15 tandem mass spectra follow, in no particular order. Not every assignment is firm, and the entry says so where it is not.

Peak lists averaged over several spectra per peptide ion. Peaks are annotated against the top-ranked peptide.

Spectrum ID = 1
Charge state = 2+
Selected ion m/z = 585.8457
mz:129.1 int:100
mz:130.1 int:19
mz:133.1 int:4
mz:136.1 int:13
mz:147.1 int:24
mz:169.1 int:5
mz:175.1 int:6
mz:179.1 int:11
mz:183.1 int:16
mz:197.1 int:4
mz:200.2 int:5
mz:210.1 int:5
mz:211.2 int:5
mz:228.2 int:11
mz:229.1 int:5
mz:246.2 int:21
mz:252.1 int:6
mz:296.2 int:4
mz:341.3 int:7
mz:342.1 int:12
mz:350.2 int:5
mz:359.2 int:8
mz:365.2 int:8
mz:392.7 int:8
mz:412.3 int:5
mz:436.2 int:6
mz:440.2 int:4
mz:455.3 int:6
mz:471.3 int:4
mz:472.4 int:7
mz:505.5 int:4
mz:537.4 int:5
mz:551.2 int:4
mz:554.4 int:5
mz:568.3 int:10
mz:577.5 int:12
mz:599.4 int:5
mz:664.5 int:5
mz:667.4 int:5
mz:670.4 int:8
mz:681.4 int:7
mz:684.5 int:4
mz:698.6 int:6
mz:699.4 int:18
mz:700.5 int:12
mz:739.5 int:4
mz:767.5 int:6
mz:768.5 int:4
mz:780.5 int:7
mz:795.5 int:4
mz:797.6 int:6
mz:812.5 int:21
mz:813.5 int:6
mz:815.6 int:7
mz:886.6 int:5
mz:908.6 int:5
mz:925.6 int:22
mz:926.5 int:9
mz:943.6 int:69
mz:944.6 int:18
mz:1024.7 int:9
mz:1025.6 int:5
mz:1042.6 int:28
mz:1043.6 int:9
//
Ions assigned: 129.1 y1-H2O+; 943.6 y9+; 1042.6 y10+; 147.1 y1+; 925.6 b9+; 246.2 y2+; 812.5 b8+; 944.6 y9+ isotope; 699.4 b7+; 700.5 y6+; 228.2 b2+; 568.3 b6-NH3+; 1024.7 b10+; 1043.6 y10+ isotope; 359.2 y3+; 815.6 y7+; 472.4 y4+; 341.3 y3-H2O+; 681.4 b7-H2O+; 797.6 y7-H2O+; 813.5 b8+ isotope; 200.2 a2+; 210.1 b2-H2O+; 886.6 y8+; 908.6 b9-NH3+; 471.3 b5+; 795.5 b8-NH3+
Peptide candidates:
- KVGADNNLLVK: 99%
Taxon: Zea mays
Residues the ladder does not order: none

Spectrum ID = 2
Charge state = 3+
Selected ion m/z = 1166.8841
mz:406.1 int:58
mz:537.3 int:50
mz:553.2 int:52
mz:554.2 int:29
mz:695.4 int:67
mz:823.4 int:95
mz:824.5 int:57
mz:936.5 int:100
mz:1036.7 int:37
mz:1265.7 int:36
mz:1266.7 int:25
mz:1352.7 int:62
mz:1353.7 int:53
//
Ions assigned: 936.5 y8+; 823.4 y7+; 695.4 y6+; 1352.7 y12+; 406.1 b3+; 824.5 y7+ isotope; 1353.7 y12+ isotope; 553.2 b4+; 537.3 y4+; 1265.7 y11+
Peptide candidates:
- FEEFFPIGGESPESFLSVFSDDVIQASFNTR: 90%
Residues the ladder does not order: F1-E3, F5-F19, D21-V23, A26-S27, F28-R31

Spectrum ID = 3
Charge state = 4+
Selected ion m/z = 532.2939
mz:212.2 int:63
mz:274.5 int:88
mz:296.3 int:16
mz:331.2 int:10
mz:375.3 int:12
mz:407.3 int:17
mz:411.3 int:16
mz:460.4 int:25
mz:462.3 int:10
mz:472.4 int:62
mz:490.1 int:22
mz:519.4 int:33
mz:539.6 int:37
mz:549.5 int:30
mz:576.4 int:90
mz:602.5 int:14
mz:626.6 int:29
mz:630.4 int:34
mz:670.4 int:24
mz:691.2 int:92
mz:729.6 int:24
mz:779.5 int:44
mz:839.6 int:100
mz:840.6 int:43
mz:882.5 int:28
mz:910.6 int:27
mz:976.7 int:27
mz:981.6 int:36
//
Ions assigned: 839.6 y8+; 691.2 y13++; 576.4 b6+; 840.6 y8+ isotope; 539.6 y10++; 981.6 b20-H2O++; 519.4 b5+; 976.7 y9+; 729.6 b15++
Peptide candidates:
- GPHNIGVAMATTHGLVVPNIK: 90%
Residues the ladder does not order: G1-I5, V7-A8, M9-T11, G14-L15, V16-K21

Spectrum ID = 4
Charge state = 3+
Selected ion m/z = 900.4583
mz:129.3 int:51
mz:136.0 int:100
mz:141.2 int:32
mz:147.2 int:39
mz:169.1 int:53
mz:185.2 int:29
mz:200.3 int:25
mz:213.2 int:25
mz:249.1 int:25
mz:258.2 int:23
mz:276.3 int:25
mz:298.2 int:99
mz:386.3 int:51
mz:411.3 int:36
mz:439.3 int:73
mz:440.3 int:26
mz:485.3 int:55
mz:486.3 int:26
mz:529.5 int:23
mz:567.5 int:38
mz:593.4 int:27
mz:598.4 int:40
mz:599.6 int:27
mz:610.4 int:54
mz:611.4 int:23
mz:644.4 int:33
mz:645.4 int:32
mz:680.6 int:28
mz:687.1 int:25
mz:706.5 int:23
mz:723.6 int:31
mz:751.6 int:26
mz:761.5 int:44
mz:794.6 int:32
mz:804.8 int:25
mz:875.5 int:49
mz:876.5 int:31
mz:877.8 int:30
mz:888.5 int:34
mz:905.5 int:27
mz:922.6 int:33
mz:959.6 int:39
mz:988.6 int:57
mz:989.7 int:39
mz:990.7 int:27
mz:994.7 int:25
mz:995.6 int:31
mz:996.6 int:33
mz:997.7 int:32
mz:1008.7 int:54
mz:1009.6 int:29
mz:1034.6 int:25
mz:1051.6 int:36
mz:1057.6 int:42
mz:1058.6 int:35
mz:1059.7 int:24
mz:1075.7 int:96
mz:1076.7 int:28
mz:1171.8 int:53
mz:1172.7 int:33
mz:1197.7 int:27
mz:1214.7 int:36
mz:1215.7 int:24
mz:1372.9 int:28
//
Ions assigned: 136.0 imm(Y); 1075.7 b9+; 439.3 y3+; 988.6 b8+; 485.3 b4+; 386.3 b3+; 875.5 b7+; 761.5 b6+; 1057.6 b9-H2O+; 598.4 b5+; 147.2 y1+; 1051.6 y8+; 1214.7 y9+; 1058.6 b9-H2O+ isotope; 922.6 y7+; 876.5 b7+ isotope; 1076.7 b9+ isotope; 1372.9 b12+; 1197.7 y9-NH3+; 905.5 y7-NH3+; 440.3 y3+ isotope; 687.1 b12++; 249.1 b2+; 276.3 y2+; 1034.6 y8-NH3+; 1215.7 y9+ isotope; 258.2 y2-H2O+; 529.5 b9-H2O++
Peptide candidates:
- FTHVLYNLSPAELYEQ(deam)AIK(ac)YEK: 99%
Residues the ladder does not order: F1-T2, P10-E12, Q16-K19

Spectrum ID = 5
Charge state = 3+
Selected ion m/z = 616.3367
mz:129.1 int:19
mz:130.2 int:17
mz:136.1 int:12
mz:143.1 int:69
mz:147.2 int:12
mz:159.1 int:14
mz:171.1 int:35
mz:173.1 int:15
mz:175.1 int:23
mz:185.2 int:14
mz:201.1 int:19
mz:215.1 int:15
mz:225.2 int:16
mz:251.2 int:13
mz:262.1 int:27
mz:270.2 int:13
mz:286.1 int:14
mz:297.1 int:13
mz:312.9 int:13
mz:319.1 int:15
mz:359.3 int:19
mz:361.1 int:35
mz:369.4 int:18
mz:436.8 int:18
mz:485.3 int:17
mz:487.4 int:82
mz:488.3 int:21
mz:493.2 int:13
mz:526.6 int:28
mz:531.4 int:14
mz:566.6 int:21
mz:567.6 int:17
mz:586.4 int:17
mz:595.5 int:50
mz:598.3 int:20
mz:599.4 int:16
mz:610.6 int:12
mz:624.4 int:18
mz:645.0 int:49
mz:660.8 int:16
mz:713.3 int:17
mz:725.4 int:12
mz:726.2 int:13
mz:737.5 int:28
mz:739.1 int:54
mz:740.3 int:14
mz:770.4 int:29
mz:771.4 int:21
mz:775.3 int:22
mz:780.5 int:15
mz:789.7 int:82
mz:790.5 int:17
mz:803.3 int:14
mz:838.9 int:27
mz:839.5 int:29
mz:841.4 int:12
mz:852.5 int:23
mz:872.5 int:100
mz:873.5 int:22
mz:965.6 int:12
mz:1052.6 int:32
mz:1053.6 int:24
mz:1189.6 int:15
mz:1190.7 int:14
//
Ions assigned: 789.7 y14++; 487.4 y4+; 143.1 a2+; 739.1 y13++; 595.5 y10++; 645.0 y11++; 171.1 b2+; 1052.6 y9+; 737.5 y6+; 838.9 y15++; 1053.6 y9+ isotope; 852.5 y7+; 488.3 y4+ isotope; 129.1 y1-H2O+; 624.4 y5+; 369.4 y6++; 1189.6 y10+; 1190.7 y10+ isotope; 493.2 y13+++; 312.9 y5++; 270.2 b3+; 965.6 y8+; 147.2 y1+; 610.6 prec-H2O+++
Peptide candidates:
- GIVTGMVHSIDIHPSRK: 99%
Residues the ladder does not order: G1-I2, G5-M6, P14-R16

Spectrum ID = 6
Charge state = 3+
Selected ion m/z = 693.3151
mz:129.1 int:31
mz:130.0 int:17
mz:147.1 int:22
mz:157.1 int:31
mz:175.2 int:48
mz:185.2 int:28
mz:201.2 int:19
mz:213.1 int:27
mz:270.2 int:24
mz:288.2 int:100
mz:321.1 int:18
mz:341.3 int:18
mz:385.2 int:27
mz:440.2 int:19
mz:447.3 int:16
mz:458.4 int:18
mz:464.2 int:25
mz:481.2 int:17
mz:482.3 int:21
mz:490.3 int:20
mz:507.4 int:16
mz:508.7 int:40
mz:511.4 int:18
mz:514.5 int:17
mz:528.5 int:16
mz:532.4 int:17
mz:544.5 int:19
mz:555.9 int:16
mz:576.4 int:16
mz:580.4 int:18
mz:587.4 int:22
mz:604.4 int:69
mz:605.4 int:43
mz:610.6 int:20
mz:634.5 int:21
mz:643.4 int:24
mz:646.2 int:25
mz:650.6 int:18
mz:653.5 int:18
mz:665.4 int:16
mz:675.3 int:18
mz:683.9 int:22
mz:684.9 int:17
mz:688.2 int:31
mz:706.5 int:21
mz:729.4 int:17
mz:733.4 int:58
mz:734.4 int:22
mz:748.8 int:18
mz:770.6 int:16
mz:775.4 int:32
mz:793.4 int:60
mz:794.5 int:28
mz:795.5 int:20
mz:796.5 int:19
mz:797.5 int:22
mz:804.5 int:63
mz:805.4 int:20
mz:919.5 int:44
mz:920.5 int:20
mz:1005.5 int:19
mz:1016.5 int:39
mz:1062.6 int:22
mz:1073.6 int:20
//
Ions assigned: 288.2 y2+; 604.4 y5+; 804.5 y7+; 793.4 b7+; 733.4 y6+; 175.2 y1+; 919.5 y8+; 508.7 y9++; 1016.5 y9+; 775.4 b7-H2O+; 794.5 b7+ isotope; 643.4 y12++; 734.4 y6+ isotope; 1062.6 b10+; 587.4 b5-H2O+ or y5-NH3+; 706.5 b6+; 634.5 y12-H2O++; 1073.6 y10+; 490.3 y4+; 920.5 y8+ isotope; 805.4 y7+ isotope; 1005.5 b9+; 440.2 b4-H2O+; 458.4 b4+; 580.4 b11++; 528.5 y10-H2O++
Peptide candidates:
- KAEEFTSPDGPDAENSDLR: 99%
Residues the ladder does not order: K1-E4, F5-T6, P8-D9, S16-D17

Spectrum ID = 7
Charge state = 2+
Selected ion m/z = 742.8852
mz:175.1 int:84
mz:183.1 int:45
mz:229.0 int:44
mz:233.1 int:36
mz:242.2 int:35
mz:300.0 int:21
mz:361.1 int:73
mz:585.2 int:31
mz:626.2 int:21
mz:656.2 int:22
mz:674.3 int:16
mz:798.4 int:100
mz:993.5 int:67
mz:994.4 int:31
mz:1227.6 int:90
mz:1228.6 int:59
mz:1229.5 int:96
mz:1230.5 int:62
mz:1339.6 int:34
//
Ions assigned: 1227.6 y10+; 361.1 y3+; 993.5 y8+; 1228.6 y10+ isotope; 994.4 y8+ isotope
Peptide candidates:
- KESFYDLQLDVK: 90%
Residues the ladder does not order: K1-E2, S3-F4, Y5-L9, D10-K12

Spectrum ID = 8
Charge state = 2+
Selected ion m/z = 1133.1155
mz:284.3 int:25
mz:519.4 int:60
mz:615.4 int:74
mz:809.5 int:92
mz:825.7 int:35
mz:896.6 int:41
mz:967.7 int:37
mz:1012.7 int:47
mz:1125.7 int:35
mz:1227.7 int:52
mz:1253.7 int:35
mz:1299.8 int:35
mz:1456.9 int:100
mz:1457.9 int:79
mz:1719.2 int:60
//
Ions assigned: 1456.9 y16+; 809.5 b7+; 1457.9 y16+ isotope; 615.4 y6+; 519.4 a5+; 1719.2 y18+; 1227.7 y13+; 1012.7 y10+; 896.6 b8+; 967.7 b9+; 1253.7 b13+; 1125.7 b11+; 284.3 b3-NH3+
Peptide candidates:
- KGDFVYVSAASGAVGQIVGQLAK: 90%
Residues the ladder does not order: K1-V5, Y6-V7, G12-A13, V14-I17, V18-K23

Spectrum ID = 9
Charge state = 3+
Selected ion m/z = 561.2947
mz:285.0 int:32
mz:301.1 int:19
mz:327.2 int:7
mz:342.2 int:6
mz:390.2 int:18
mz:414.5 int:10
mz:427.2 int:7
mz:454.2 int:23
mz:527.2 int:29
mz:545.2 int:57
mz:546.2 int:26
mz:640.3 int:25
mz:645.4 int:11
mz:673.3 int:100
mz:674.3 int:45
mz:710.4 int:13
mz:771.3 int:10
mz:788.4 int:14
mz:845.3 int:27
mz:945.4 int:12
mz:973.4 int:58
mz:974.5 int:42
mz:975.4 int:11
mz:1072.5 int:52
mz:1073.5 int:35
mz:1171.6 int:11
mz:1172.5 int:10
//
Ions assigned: 673.3 y5+; 973.4 y7+; 1072.5 y8+; 674.3 y5+ isotope; 974.5 y7+ isotope; 1073.5 y8+ isotope; 390.2 y3+; 1171.6 y9+; 1172.5 y9+ isotope
Peptide candidates:
- GGLPDAVVWNPWDKK: 90%
Residues the ladder does not order: G1-A6, W9-N10, P11-W12, D13-K15

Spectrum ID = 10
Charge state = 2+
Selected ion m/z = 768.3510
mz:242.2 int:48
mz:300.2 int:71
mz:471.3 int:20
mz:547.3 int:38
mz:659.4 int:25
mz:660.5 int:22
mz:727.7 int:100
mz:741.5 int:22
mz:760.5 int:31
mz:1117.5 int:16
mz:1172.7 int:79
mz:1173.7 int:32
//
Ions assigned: 300.2 b3+
Peptide candidates:
- GNQWDLM(ox)EHYVK: 55%

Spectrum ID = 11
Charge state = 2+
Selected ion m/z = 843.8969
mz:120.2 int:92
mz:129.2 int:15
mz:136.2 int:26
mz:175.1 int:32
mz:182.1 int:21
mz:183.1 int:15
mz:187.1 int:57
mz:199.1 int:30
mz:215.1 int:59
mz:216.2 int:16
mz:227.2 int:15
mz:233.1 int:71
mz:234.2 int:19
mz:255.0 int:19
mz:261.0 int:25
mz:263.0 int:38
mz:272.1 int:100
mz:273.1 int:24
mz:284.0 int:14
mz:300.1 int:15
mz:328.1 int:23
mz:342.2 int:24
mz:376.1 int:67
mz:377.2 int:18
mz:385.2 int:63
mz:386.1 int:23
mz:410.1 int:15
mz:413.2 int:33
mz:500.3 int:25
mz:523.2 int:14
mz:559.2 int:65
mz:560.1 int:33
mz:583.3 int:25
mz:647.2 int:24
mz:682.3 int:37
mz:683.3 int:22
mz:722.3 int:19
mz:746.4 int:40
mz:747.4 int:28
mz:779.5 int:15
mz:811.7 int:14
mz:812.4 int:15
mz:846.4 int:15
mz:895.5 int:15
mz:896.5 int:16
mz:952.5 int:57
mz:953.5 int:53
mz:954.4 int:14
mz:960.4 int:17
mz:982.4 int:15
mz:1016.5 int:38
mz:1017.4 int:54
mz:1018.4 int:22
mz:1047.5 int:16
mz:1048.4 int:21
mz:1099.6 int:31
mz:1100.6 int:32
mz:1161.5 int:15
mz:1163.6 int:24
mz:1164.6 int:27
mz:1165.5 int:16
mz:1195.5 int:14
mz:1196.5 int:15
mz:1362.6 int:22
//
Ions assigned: 272.1 y2+; 233.1 a2+; 376.1 b3+; 385.2 y3+; 1017.4 y9+; 746.4 y6+; 175.1 y1+; 1164.6 y10+; 261.0 b2+; 500.3 y4+; 583.3 y10++; 647.2 y5+; 386.1 y3+ isotope; 1018.4 y9+ isotope; 255.0 y2-NH3+; 377.2 b3+ isotope; 960.4 y8+; 1165.5 y10+ isotope; 523.2 b4+
Peptide candidates:
- FLDM(ox)FGN(deam)VVM(ox)DIPR: 99%
Taxon: Zea mays
Residues the ladder does not order: F1-L2, N7-V8

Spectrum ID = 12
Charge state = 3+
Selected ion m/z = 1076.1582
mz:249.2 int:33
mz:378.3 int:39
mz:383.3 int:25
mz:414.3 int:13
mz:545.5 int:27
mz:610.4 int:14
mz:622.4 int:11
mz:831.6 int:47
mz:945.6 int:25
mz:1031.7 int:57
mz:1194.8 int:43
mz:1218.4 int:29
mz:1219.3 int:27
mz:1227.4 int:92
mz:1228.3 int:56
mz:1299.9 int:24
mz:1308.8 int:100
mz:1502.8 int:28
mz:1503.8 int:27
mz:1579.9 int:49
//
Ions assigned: 1308.8 y12+ or y23++; 1227.4 y22++; 1031.7 y10+; 831.6 y8+; 1194.8 y11+; 378.3 b3-H2O+; 249.2 b2+; 1218.4 y22-H2O++; 1502.8 y14+; 545.5 y5+; 1503.8 y14+ isotope; 1299.9 y23-H2O++; 414.3 y4-H2O+
Peptide candidates:
- FTFQSYSIDDEDFEGHNYSLTGQLSAVR: 90%
Residues the ladder does not order: F1-T2, F3-Y6, S7-E14, G15-N17, S19-L20, T21-Q23, L24-R28

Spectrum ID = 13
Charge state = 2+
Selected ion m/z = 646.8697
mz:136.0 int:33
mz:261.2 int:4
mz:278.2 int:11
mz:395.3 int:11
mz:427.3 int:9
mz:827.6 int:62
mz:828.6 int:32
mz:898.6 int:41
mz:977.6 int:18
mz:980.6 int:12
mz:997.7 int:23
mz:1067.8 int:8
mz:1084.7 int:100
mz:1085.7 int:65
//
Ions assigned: 1084.7 y10+; 1085.7 y10+ isotope; 827.6 y7+; 898.6 y8+; 828.6 y7+ isotope; 997.7 y9+; 977.6 a10+; 980.6 y9-NH3+; 278.2 b3-H2O+; 395.3 b4+; 1067.8 y10-NH3+
Peptide candidates:
- HASVAPTLDIIR: 90%
Residues the ladder does not order: H1-A2, P6-R12

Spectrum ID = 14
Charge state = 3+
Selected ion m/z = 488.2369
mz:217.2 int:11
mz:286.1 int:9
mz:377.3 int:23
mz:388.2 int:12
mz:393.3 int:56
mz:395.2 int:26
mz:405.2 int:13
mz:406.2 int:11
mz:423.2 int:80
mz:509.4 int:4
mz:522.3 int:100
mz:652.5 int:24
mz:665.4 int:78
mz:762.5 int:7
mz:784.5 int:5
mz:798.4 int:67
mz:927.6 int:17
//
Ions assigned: 522.3 y4+; 423.2 b4+; 665.4 b6+; 798.4 y6+; 393.3 y3+; 395.2 a4+; 927.6 y7+; 405.2 b4-H2O+; 784.5 a7+
Peptide candidates:
- HN(deam)GILEFEEFAR: 99%
Residues the ladder does not order: H1-I4, F7-E8, F10-R12

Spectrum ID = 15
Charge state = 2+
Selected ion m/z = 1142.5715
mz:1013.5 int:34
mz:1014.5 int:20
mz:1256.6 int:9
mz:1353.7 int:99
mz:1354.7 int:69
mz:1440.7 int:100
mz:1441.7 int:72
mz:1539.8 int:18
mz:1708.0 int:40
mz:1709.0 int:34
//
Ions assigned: 1440.7 y15+; 1353.7 y14+; 1441.7 y15+ isotope; 1354.7 y14+ isotope; 1708.0 y18+; 1709.0 y18+ isotope; 1013.5 y10+; 1014.5 y10+ isotope; 1539.8 y16+; 1256.6 y13+
Peptide candidates:
- GVADFSPAVSPSGVWTAAASPGPR: 90%
Residues the ladder does not order: G1-S6, P7-A8, S12-V14, W15-R24

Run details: The sample was obtained from Zea mays. Fragmentation mode: HCD. MS2 resolution: low (0.5 m/z tolerance).